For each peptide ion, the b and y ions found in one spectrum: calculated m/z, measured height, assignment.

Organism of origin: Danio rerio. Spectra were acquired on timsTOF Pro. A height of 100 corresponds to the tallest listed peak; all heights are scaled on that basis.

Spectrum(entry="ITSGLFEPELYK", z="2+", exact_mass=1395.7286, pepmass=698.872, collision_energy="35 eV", mz=[215.1390, 310.1761, 359.1925, 423.2602, 472.2766, 619.3450, 649.3555, 748.3876, 778.3981, 925.4666, 974.4829, 1038.5507, 1182.6041], intensity=[21, 32, 16, 15, 18, 16, 100, 8, 43, 65, 27, 20, 33], ion=["b2", "y2", "b4", "y3", "b5", "b6", "y5", "b7", "y6", "y7", "b9", "y8", "y10"])

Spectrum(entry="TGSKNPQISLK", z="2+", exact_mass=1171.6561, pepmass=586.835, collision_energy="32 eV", mz=[246.1084, 260.1969, 347.2289, 374.2034, 460.3130, 488.2463, 585.2991, 685.4243, 713.3577, 799.4672, 826.4418, 913.4738, 927.5622, 1014.5942, 1026.5579, 1071.6157], intensity=[51, 55, 86, 72, 80, 88, 31, 100, 49, 64, 10, 31, 8, 50, 22, 30], ion=["b3", "y2", "y3", "b4", "y4", "b5", "b6", "y6", "b7", "y7", "b8", "b9", "y8", "y9", "b10", "y10"])

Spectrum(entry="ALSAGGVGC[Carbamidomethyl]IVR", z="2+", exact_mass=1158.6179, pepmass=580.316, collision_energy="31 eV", mz=[272.1605, 274.1874, 343.1976, 387.2714, 457.2405, 604.3235, 613.3304, 703.3920, 760.4134, 817.4349, 888.4720, 975.5040, 1088.5881], intensity=[29, 26, 40, 20, 25, 100, 12, 24, 26, 50, 11, 36, 6], ion=["b3", "y2", "b4", "y3", "b6", "y5", "b8", "y6", "y7", "y8", "y9", "y10", "y11"])

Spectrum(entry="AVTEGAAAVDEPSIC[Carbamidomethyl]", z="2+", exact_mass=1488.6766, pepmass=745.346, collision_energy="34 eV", mz=[272.1605, 292.1326, 379.1646, 401.2031, 458.2245, 476.2173, 529.2617, 600.2988, 605.2599, 671.3359, 720.2869, 770.4043, 819.3553, 885.4312, 890.3924, 961.4295, 1014.4738, 1089.4882], intensity=[33, 47, 32, 37, 24, 83, 33, 38, 26, 100, 32, 16, 7, 11, 27, 8, 28, 18], ion=["b3", "y2", "y3", "b4", "b5", "y4", "b6", "b7", "y5", "b8", "y6", "b9", "y7", "b10", "y8", "y9", "b11", "y11"])

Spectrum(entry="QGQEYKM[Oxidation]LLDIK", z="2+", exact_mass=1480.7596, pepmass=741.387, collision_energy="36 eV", mz=[260.1969, 314.1459, 375.2238, 443.1885, 488.3079, 601.3920, 606.2518, 748.4274, 876.5223, 994.4662, 1039.5856, 1168.6282, 1296.6868], intensity=[100, 21, 77, 32, 41, 55, 27, 30, 62, 27, 28, 54, 14], ion=["y2", "b3", "y3", "b4", "y4", "y5", "b5", "y6", "y7", "b8", "y8", "y9", "y10"])

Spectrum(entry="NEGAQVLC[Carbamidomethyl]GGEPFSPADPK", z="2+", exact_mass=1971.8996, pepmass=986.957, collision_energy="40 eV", mz=[244.1656, 372.1514, 430.2296, 500.2100, 527.2824, 599.2784, 614.3144, 712.3624, 858.4356, 872.3931, 929.4146, 986.4360, 987.4782, 1044.4996, 1101.5211, 1212.5314, 1261.5518, 1374.6359], intensity=[32, 100, 63, 99, 54, 54, 52, 37, 99, 82, 35, 13, 79, 14, 55, 62, 31, 61], ion=["y2", "b4", "y4", "b5", "y5", "b6", "y6", "b7", "y8", "b8", "b9", "b10", "y9", "y10", "y11", "b12", "y12", "y13"])

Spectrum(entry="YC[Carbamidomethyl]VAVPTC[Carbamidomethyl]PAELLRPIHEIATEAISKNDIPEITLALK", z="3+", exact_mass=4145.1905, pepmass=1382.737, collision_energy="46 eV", mz=[260.1969, 324.1013, 331.2340, 423.1697, 444.3181, 494.2068, 545.3657, 593.2752, 658.4498, 791.3756, 813.4772, 815.9077, 877.9985, 884.5452, 928.5224, 951.4063, 964.0410, 997.6292, 1020.5830, 1112.6561, 1119.4962, 1146.0874, 1210.1758, 1226.6991, 1248.5388, 1261.1326, 1296.6511, 1353.1931, 1354.7941, 1441.8260, 1449.8368, 1460.7566, 1517.7781, 1554.9102, 1575.2915, 1598.4030, 1631.8336], intensity=[11, 65, 39, 43, 26, 100, 49, 91, 32, 12, 38, 26, 50, 73, 58, 11, 30, 46, 22, 90, 11, 40, 52, 46, 27, 41, 92, 65, 30, 32, 27, 27, 45, 66, 38, 15, 54], ion=["y2", "b2", "y3", "b3", "y4", "b4", "y5", "b5", "y6", "b7", "y15²⁺", "b14²⁺", "y16²⁺", "y8", "y17²⁺", "b8", "y18²⁺", "y9", "y19²⁺", "y10", "b10", "b20²⁺", "y22²⁺", "y11", "b11", "b22²⁺", "b23²⁺", "b24²⁺", "y12", "y13", "y26²⁺", "b26²⁺", "b27²⁺", "y14", "b28²⁺", "y29²⁺", "b29²⁺"])

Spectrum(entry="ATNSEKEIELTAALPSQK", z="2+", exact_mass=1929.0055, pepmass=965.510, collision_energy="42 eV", mz=[275.1714, 287.1350, 362.2034, 374.1670, 459.2562, 503.2096, 572.3402, 631.3046, 643.3774, 714.4145, 760.3472, 815.4622, 873.4312, 928.5462, 1002.4738, 1057.5887, 1115.5579, 1170.6729, 1216.6056, 1287.6427, 1299.7155, 1358.6798, 1427.8104, 1471.7639], intensity=[4, 2, 10, 3, 100, 4, 17, 4, 1, 20, 7, 3, 5, 3, 9, 10, 4, 3, 4, 1, 1, 1, 2, 4], ion=["y2", "b3", "y3", "b4", "y4", "b5", "y5", "b6", "y6", "y7", "b7", "y8", "b8", "y9", "b9", "y10", "b10", "y11", "b11", "b12", "y12", "b13", "y13", "b14"])

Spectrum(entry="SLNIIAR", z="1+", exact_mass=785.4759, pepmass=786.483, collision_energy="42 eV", mz=[315.1663, 359.2401, 428.2504, 472.3242, 541.3344, 612.3715, 699.4512], intensity=[37, 13, 100, 13, 75, 60, 82], ion=["b3", "y3", "b4", "y4", "b5", "b6", "y6"])

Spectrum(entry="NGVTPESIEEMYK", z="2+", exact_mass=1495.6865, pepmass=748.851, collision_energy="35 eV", mz=[271.1401, 310.1761, 372.1878, 441.2166, 469.2405, 570.2592, 598.2831, 685.3151, 699.3018, 812.3859, 899.4179, 927.4418, 1028.4604, 1056.4844, 1125.5133, 1226.5609], intensity=[53, 43, 100, 33, 31, 30, 12, 12, 6, 13, 31, 13, 18, 14, 40, 37], ion=["b3", "y2", "b4", "y3", "b5", "y4", "b6", "b7", "y5", "y6", "y7", "b9", "y8", "b10", "y9", "y10"])

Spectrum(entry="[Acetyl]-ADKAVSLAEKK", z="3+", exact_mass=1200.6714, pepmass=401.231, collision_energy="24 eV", mz=[238.1474, 264.1448, 275.2078, 294.6894, 338.2054, 357.1768, 404.2504, 428.2140, 475.2875, 487.3057, 527.2824, 528.2902, 544.8192, 588.3715, 614.3144, 675.4036, 727.3985, 774.4720, 845.5091], intensity=[24, 37, 51, 6, 32, 32, 35, 98, 91, 19, 84, 51, 27, 100, 61, 85, 13, 14, 27], ion=["y4²⁺", "b5²⁺", "y2", "y5²⁺", "y6²⁺", "b3", "y3", "b4", "y4", "y9²⁺", "b5", "b10²⁺", "y10²⁺", "y5", "b6", "y6", "b7", "y7", "y8"])

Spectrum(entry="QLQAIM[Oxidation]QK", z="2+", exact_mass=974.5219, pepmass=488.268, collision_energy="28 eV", mz=[242.1499, 275.1714, 370.2085, 422.2068, 441.2456, 535.2908, 554.3297, 606.3279, 701.3651, 734.3865, 829.4236, 847.4706], intensity=[14, 10, 27, 86, 10, 46, 11, 100, 20, 33, 7, 6], ion=["b2", "y2", "b3", "y3", "b4", "y4", "b5", "y5", "b6", "y6", "b7", "y7"])

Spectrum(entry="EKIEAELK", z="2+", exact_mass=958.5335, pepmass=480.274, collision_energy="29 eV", mz=[258.1448, 260.1969, 371.2289, 389.2395, 460.2766, 500.2715, 571.3086, 589.3192, 700.3512, 702.4033, 813.4352, 830.4982], intensity=[22, 32, 29, 26, 70, 28, 21, 86, 13, 100, 15, 4], ion=["b2", "y2", "b3", "y3", "y4", "b4", "b5", "y5", "b6", "y6", "b7", "y7"])